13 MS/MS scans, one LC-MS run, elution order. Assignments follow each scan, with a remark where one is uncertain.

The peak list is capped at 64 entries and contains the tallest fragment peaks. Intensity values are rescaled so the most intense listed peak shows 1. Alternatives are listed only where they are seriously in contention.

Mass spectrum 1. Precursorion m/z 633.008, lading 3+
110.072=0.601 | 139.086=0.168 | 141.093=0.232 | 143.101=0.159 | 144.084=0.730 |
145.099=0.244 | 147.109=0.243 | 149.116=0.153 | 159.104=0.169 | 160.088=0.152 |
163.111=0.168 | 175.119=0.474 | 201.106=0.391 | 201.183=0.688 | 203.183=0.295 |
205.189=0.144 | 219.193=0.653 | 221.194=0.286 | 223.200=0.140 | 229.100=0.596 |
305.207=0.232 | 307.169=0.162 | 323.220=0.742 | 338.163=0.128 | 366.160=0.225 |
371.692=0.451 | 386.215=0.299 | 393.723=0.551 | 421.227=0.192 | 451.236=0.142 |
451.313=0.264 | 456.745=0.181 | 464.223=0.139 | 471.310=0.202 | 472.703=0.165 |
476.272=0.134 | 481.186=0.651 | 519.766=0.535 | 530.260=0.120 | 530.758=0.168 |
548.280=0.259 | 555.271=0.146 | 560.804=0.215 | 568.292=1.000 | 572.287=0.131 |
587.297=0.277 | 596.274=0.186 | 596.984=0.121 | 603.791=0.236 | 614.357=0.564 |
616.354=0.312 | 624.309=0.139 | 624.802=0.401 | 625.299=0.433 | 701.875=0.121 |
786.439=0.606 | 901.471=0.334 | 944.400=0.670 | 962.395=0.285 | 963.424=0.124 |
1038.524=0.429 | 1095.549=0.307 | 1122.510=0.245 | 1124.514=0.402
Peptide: [iTRAQ8plex]-GNHEVAM[Oxidation]NATTK[iTRAQ8plex]
Estimated confidence: 90%
Modified residues: an iTRAQ 8-plex tag on the N-terminus, oxidation on M7 and an iTRAQ 8-plex tag on K12 | Monoisotopic mass: 1895.9985 Da | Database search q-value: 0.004
Fragment ions:
110.072: imm. H
371.692: b4++
451.313: y1
421.227: b5++
456.745: b6++
307.169: b3++
476.272: b2
530.260: b7++

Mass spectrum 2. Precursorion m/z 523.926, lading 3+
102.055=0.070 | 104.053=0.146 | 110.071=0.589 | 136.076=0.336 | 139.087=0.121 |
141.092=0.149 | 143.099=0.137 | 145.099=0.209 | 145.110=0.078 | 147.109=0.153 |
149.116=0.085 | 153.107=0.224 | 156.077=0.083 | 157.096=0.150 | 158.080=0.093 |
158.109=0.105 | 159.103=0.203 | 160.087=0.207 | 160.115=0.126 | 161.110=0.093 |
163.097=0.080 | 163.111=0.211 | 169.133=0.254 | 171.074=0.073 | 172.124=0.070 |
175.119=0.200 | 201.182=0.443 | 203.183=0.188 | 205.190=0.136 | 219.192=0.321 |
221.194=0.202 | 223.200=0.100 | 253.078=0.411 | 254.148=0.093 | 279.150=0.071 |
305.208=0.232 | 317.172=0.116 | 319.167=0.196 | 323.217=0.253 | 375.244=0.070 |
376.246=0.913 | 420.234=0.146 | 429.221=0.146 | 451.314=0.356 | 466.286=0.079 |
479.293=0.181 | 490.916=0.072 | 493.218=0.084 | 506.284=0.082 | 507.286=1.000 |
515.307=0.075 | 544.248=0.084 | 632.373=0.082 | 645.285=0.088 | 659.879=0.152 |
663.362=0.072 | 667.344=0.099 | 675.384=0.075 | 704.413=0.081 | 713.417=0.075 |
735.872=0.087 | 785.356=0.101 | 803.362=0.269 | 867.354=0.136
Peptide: [iTRAQ8plex]-AMPVGTTDNM[Oxidation]GR
Estimated confidence: 90%
Modified residues: an iTRAQ 8-plex tag on the N-terminus and oxidation on M10 | Monoisotopic mass: 1568.7594 Da | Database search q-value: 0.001
Fragment ions:
507.286: b2
376.246: b1
803.362: y8-CH4SO
305.208: cleaved tag
175.119: y1
479.293: a2
104.053: imm. M
867.354: y8
254.148: internal-PVG
645.285: y6-CH4SO
493.218: y4

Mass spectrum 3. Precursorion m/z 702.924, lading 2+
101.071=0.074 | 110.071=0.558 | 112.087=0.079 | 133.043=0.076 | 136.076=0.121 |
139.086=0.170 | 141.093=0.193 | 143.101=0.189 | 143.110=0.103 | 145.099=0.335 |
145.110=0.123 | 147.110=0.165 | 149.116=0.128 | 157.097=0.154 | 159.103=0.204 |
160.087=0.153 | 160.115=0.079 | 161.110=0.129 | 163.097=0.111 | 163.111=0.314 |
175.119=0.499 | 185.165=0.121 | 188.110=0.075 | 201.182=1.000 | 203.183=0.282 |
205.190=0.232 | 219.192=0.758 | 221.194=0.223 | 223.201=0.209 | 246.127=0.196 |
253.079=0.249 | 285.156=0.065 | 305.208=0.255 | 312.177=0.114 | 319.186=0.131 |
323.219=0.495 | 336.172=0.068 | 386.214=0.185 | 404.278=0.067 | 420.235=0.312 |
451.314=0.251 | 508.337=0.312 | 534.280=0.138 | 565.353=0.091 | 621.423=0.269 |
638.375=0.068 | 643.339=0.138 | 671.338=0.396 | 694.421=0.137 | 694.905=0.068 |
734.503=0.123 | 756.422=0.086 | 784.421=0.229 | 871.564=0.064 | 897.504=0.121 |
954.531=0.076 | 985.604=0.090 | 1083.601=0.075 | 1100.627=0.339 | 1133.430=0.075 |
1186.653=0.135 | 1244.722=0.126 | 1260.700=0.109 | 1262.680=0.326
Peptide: [iTRAQ8plex]-DNHILGK[iTRAQ8plex]
Estimated confidence: 70%
Could also be: [iTRAQ8plex]-DNHLLGK[iTRAQ8plex] (25%)
The I/L forms fit the peaks equally well.
Fragment ions (first sequence):
110.071: imm. H
671.338: b3
508.337: y2
420.235: b1
621.423: y3
451.314: y1
784.421: b4
643.339: a3
534.280: b2
734.503: y4
897.504: b5
985.604: y6
756.422: a4
954.531: b6
871.564: y5

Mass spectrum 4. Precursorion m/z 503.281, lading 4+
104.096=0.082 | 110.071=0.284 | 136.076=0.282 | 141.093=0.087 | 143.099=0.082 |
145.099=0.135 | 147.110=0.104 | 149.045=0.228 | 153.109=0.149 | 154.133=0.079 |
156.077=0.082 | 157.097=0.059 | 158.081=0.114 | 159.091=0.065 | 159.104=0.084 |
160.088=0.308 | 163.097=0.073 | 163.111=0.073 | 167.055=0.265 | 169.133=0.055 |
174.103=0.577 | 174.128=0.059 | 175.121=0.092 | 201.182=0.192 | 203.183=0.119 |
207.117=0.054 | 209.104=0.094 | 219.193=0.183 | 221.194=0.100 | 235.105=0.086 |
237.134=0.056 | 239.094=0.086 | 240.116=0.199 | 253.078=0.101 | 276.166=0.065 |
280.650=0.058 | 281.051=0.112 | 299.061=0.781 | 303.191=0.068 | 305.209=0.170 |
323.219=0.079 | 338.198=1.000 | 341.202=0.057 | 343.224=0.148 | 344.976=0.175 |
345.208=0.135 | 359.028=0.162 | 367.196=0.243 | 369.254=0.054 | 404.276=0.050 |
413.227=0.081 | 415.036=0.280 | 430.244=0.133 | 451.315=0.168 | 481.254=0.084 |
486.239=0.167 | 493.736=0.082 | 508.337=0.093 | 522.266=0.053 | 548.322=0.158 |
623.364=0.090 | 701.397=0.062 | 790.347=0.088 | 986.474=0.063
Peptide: [iTRAQ8plex]-WDGK[iTRAQ8plex]YEDGK[iTRAQ8plex]
Estimated confidence: 90%
Modified residues: an iTRAQ 8-plex tag on the N-terminus, an iTRAQ 8-plex tag on K4 and an iTRAQ 8-plex tag on K9 | Monoisotopic mass: 2009.0986 Da | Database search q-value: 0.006
Fragment ions:
136.076: imm. Y
451.315: y1
548.322: b4++
508.337: y2
623.364: y3
159.091: imm. W

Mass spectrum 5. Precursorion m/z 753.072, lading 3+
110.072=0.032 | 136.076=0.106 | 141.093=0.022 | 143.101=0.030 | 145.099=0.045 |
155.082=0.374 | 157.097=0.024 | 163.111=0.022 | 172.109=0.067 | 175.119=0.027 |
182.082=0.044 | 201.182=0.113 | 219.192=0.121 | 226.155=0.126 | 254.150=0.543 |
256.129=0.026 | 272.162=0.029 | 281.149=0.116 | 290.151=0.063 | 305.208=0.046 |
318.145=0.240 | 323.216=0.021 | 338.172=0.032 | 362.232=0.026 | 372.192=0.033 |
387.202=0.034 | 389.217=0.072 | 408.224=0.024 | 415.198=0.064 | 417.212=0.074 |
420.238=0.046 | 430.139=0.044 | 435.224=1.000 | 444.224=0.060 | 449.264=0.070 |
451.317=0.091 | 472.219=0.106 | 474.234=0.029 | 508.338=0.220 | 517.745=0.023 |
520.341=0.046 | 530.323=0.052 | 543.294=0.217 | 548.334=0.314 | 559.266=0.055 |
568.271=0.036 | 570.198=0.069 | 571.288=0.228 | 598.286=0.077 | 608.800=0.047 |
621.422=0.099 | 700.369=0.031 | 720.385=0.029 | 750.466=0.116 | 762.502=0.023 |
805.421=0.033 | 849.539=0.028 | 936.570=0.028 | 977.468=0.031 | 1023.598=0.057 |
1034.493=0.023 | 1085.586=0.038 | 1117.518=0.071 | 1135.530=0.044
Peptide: [iTRAQ8plex]-GSVPC[Carbamidomethyl]GDGTVSSVELGK[iTRAQ8plex]
Estimated confidence: 99%
Modified residues: an iTRAQ 8-plex tag on the N-terminus, carbamidomethylation on C5 and an iTRAQ 8-plex tag on K17 | Monoisotopic mass: 2256.1881 Da | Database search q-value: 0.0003
Fragment ions:
548.334: b3
508.338: y2
750.466: y4
621.422: y3
451.317: y1
1117.518: b9-H2O
449.264: b2
1023.598: y7
530.323: b3-H2O
520.341: a3
1135.530: b9
430.139: internal-PC[Carbamidomethyl]GD
805.421: b5
977.468: b7
936.570: y6
849.539: y5
362.232: b1
1034.493: b8

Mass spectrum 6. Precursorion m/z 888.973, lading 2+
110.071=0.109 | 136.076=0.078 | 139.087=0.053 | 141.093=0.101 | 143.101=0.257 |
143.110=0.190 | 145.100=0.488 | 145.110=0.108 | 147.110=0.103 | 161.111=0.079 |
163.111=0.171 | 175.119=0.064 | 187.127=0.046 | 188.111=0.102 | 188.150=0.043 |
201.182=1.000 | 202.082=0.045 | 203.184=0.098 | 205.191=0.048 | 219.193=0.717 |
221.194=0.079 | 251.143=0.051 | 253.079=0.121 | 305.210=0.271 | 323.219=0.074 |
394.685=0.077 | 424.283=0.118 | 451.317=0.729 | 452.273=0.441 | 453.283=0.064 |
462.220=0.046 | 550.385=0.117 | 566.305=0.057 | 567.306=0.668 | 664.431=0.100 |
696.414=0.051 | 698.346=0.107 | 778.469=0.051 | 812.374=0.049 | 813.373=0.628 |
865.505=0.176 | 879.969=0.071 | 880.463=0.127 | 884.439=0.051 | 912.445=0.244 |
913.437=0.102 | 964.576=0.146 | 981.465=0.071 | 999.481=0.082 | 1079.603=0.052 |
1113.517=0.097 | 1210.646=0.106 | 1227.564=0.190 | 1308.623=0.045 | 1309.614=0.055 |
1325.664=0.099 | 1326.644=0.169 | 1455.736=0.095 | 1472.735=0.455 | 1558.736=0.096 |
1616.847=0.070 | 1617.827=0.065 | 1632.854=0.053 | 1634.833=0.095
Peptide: [iTRAQ8plex]-FDMDVSNNVK[iTRAQ8plex]
Estimated confidence: 99%
Modified residues: an iTRAQ 8-plex tag on the N-terminus and an iTRAQ 8-plex tag on K10 | Monoisotopic mass: 1775.9337 Da | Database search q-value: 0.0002
Fragment ions:
451.317: y1
567.306: b2
813.373: b4
452.273: b1
305.210: cleaved tag
912.445: b5
1227.564: b8
865.505: y5
1326.644: b9
964.576: y6
880.463: precursor-NH3++
424.283: a1
550.385: y2
698.346: b3
1210.646: y8
664.431: y3
1325.664: y9
1113.517: b7
999.481: b6
981.465: b6-H2O
879.969: precursor-H2O++
1309.614: b9-NH3
1079.603: y7
778.469: y4
1308.623: b9-H2O
202.082: internal-SN

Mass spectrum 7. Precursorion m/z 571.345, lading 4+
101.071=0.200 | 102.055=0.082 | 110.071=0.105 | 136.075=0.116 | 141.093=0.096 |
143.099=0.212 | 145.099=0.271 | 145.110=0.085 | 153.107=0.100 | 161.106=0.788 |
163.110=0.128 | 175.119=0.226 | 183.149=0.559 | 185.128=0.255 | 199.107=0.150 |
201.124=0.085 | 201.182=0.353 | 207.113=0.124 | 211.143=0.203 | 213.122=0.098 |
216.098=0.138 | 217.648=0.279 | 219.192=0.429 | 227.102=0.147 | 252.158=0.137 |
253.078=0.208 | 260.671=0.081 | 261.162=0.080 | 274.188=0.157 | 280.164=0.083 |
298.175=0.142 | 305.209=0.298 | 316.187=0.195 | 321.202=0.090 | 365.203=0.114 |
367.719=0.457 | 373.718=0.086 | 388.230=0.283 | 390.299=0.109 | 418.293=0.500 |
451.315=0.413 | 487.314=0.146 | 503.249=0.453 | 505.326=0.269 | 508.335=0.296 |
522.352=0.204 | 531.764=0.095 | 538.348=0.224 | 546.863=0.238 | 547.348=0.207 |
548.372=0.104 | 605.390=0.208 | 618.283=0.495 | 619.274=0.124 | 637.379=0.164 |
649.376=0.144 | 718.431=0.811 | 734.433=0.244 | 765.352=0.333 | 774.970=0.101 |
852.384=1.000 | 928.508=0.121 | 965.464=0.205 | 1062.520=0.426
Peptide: [iTRAQ8plex]-IEIK[iTRAQ8plex]LDDIPEGK[iTRAQ8plex]
Estimated confidence: 99%
Modified residues: an iTRAQ 8-plex tag on the N-terminus, an iTRAQ 8-plex tag on K4 and an iTRAQ 8-plex tag on K12 | Monoisotopic mass: 2281.3661 Da | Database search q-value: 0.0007
Fragment ions:
718.431: b7++
418.293: b1
367.719: y4++
451.315: y1
305.209: cleaved tag
508.335: y2
217.648: y1-NH3++
734.433: y4
546.863: b4++
538.348: b4-NH3++
637.379: y3
390.299: a1
774.970: b8++
102.055: imm. E

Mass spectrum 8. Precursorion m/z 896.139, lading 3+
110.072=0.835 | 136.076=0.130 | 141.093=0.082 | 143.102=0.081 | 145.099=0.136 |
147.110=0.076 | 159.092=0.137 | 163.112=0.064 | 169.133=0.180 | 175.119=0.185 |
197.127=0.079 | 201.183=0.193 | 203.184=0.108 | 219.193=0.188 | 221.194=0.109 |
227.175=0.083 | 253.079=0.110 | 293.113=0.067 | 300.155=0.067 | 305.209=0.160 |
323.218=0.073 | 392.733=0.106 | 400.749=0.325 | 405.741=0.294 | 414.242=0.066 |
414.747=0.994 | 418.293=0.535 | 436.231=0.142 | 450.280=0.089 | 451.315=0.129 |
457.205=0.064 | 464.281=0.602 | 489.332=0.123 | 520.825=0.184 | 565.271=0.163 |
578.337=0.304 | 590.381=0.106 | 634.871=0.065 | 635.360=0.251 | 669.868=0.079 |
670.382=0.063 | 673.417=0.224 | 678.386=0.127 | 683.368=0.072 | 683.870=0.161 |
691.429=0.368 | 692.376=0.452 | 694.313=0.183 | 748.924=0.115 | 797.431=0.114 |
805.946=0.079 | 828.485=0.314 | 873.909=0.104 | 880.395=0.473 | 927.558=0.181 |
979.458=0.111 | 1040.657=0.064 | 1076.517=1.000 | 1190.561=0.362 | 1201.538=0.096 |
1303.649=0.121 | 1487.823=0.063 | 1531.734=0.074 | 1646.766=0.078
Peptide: [iTRAQ8plex]-IATTHVIDNNLNPVWEENFR
Estimated confidence: 99%
Modified residues: an iTRAQ 8-plex tag on the N-terminus | Monoisotopic mass: 2685.3818 Da | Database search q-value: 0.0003
Fragment ions:
1076.517: y8
414.747: b5++
110.072: imm. H
464.281: b6++
418.293: b1
880.395: y6
692.376: b10++
691.429: b4
1190.561: y9
828.485: b5
578.337: b8++
405.741: b5-H2O++
635.360: b9++
673.417: b4-H2O
175.119: y1
520.825: b7++
694.313: y5
927.558: b6
169.133: internal-PV-CO
565.271: y4
683.870: b10-NH3++
436.231: y3
159.092: imm. W
489.332: b2
1303.649: y10
748.924: b11++
797.431: b12-NH3++
979.458: y7
590.381: b3
197.127: internal-PV
805.946: b12++
1646.766: y13
1531.734: y12
683.368: b10-H2O++
457.205: internal-IDNN

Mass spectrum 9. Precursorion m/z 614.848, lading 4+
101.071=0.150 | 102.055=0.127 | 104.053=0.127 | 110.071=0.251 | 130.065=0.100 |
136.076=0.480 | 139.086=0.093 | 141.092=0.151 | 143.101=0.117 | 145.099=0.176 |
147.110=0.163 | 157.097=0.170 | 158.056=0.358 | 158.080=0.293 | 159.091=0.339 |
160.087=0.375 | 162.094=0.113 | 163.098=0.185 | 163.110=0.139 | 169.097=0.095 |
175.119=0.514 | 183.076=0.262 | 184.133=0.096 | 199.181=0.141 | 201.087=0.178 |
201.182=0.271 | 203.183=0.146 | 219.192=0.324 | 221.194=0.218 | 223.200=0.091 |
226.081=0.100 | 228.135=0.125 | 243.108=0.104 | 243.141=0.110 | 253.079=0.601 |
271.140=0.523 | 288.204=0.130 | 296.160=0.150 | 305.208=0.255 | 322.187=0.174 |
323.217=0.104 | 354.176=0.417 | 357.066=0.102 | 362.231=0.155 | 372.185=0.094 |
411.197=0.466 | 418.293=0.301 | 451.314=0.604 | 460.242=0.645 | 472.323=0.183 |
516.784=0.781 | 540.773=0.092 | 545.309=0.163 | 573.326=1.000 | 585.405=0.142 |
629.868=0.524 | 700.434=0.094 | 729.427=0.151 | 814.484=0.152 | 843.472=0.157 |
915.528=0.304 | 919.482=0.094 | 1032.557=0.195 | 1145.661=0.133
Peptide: [iTRAQ8plex]-RDDIDIILINQNIAEQIR
Estimated confidence: 99%
Modified residues: an iTRAQ 8-plex tag on the N-terminus | Monoisotopic mass: 2455.3701 Da | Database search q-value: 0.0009
Fragment ions:
573.326: b7++
516.784: b6++
460.242: b5++
629.868: b8++
175.119: y1
1032.557: b6
545.309: y4
843.472: y7
729.427: y6
101.071: imm. Q
1145.661: b7
288.204: y2
102.055: imm. E
919.482: b5

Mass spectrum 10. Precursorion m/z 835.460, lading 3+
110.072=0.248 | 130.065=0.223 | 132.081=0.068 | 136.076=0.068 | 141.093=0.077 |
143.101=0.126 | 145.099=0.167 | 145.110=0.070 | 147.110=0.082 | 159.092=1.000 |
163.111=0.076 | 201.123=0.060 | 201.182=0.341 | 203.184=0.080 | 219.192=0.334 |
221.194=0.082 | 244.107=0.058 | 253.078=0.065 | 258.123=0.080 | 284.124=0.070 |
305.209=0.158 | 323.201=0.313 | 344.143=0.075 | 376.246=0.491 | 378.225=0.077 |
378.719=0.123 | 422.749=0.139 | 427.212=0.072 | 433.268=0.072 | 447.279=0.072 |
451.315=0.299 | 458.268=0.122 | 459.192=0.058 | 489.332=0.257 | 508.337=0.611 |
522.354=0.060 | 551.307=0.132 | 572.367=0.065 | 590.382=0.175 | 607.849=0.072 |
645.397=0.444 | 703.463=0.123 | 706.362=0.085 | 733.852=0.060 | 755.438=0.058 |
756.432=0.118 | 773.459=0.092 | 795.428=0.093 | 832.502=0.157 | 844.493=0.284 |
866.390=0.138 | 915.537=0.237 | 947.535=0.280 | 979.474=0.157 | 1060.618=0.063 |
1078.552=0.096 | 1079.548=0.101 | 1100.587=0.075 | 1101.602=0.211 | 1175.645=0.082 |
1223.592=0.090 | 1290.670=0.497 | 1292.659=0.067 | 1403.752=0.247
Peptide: [iTRAQ8plex]-ALTLEDLDDIWAAQHGK[iTRAQ8plex]
Estimated confidence: 99%
Modified residues: an iTRAQ 8-plex tag on the N-terminus and an iTRAQ 8-plex tag on K17 | Monoisotopic mass: 2503.3532 Da | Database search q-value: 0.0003
Fragment ions:
159.092: imm. W
508.337: y2
1290.670: b9
376.246: b1
645.397: y3
323.201: y3++
451.315: y1
844.493: y5
947.535: b6
489.332: b2
110.072: imm. H
1403.752: b10
915.537: y6
1101.602: y7
590.382: b3
305.209: cleaved tag
832.502: b5
422.749: y5++
551.307: y7++
378.719: y4-NH3++
703.463: b4
458.268: y6++
756.432: y4-NH3
773.459: y4
1175.645: b8
258.123: internal-WA
344.143: internal-DLD
607.849: y8++
572.367: b3-H2O
1060.618: b7

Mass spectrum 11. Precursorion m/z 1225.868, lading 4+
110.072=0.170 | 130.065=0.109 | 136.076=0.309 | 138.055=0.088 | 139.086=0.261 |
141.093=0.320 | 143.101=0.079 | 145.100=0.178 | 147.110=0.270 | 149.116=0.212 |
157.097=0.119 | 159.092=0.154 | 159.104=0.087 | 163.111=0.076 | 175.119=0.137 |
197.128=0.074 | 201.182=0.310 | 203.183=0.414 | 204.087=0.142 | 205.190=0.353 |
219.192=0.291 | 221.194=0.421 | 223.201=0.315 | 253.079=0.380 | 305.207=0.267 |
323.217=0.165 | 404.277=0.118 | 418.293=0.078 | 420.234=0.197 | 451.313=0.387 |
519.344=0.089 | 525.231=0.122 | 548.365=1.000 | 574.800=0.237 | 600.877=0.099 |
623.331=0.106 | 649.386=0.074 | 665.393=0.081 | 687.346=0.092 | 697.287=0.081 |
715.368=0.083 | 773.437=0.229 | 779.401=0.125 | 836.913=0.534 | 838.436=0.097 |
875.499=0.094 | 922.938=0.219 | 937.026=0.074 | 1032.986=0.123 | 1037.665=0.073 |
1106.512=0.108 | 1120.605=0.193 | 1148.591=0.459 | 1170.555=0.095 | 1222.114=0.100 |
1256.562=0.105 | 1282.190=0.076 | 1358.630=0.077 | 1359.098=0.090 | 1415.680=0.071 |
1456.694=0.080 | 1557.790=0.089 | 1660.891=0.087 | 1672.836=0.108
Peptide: [iTRAQ8plex]-TSRPESWPPSQNGDGYFQGDGFLTVLVDSEEYGK[iTRAQ8plex]PK[iTRAQ8plex]
Estimated confidence: 90%
Modified residues: an iTRAQ 8-plex tag on the N-terminus, an iTRAQ 8-plex tag on K34 and an iTRAQ 8-plex tag on K36 | Monoisotopic mass: 4899.4760 Da | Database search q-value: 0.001
Fragment ions:
548.365: y2
1148.591: b7
451.313: y1
136.076: imm. Y
574.800: b7++
773.437: y8++
1120.605: a7
159.092: imm. W
779.401: b11++
623.331: b8++
600.877: y5++
875.499: b5
519.344: y4++
1557.790: b11
1660.891: y9
715.368: b10++
665.393: y6++
1456.694: b24-NH3++
937.026: y11++
649.386: b3
1037.665: y4

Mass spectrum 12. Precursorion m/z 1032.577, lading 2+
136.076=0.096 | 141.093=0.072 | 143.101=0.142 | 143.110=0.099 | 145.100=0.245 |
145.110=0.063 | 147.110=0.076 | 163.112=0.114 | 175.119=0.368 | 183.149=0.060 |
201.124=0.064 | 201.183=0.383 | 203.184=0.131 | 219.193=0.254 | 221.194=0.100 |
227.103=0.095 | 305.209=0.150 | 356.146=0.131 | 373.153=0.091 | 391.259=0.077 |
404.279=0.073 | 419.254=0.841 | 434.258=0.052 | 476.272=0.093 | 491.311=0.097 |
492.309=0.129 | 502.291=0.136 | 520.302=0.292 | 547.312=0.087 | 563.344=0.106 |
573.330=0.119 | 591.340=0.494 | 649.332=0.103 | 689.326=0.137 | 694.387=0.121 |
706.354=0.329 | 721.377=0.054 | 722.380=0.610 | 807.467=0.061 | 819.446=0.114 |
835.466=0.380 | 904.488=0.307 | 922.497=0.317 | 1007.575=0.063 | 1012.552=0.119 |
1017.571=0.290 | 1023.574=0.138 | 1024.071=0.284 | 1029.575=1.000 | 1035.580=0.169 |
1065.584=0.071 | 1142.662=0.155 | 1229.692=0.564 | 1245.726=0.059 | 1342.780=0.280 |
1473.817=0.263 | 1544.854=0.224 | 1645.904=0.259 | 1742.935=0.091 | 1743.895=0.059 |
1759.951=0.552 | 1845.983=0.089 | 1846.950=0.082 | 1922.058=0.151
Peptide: [iTRAQ8plex]-NTAMISIPLLGPTFER
Estimated confidence: 99%
Modified residues: an iTRAQ 8-plex tag on the N-terminus | Monoisotopic mass: 2063.1392 Da | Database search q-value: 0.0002
Fragment ions:
1029.575: y9
419.254: b1
722.380: b4
1229.692: y11
591.340: b3
835.466: b5
175.119: y1
706.354: y6
922.497: b6
904.488: b6-H2O
520.302: b2
1017.571: b7-H2O
1024.071: precursor-NH3++
1342.780: y12
1473.817: y13
1645.904: y15
1544.854: y14
1035.580: b7
1142.662: y10
1023.574: precursor-H2O++
689.326: y6-NH3
502.291: b2-H2O
492.309: a2
694.387: a4
573.330: b3-H2O
1012.552: y9-NH3
819.446: y7
563.344: a3
649.332: y5
391.259: a1
201.124: internal-IS
807.467: a5
1245.726: b9

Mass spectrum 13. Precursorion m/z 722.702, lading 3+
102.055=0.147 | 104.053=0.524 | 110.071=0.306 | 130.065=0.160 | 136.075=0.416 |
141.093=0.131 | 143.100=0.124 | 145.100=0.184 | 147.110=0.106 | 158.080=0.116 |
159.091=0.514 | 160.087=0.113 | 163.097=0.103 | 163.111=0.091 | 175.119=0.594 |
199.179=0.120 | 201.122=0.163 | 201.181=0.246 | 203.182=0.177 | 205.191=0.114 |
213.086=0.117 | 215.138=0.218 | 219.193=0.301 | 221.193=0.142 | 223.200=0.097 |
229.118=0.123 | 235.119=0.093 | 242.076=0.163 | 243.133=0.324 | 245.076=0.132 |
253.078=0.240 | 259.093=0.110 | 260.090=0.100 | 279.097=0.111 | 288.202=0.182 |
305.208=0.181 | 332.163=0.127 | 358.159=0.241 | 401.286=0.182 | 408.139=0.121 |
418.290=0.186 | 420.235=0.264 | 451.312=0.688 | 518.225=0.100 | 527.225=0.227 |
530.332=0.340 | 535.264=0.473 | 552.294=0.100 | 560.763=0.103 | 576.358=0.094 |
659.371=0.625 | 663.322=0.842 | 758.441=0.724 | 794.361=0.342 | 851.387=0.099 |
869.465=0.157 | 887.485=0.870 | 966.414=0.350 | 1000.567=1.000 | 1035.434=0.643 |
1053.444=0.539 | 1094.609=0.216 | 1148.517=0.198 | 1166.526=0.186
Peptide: [iTRAQ8plex]-DDQMGDSILEVEELIR
Estimated confidence: 99%
Modified residues: an iTRAQ 8-plex tag on the N-terminus | Monoisotopic mass: 2165.0829 Da | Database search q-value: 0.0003
Fragment ions:
1000.567: y8
887.485: y7
663.322: b3
758.441: y6
1035.434: b7-H2O
659.371: y5
175.119: y1
1053.444: b7
104.053: imm. M
535.264: b2
966.414: b6
794.361: b4
530.332: y4
243.133: internal-LE
420.235: b1
358.159: internal-EVE
215.138: internal-LE-CO
1148.517: b8-H2O
1166.526: b8
401.286: y3
288.202: y2
201.122: internal-SI
869.465: y7-H2O
102.055: imm. E
229.118: internal-EV
259.093: internal-EE
851.387: b5

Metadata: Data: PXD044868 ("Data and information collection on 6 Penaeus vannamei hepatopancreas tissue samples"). The biological source of the sample is Penaeus vannamei. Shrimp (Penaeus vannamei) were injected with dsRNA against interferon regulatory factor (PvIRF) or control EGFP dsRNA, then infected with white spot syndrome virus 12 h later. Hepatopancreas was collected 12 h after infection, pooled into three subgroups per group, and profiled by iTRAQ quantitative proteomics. Conditions of this sample: material: hepatopancreas; treatment: white spot syndrome virus infection; time: 12 h post infection. Peptides were produced with trypsin as the protease. The experiment used Q Exactive HF as its mass spectrometer.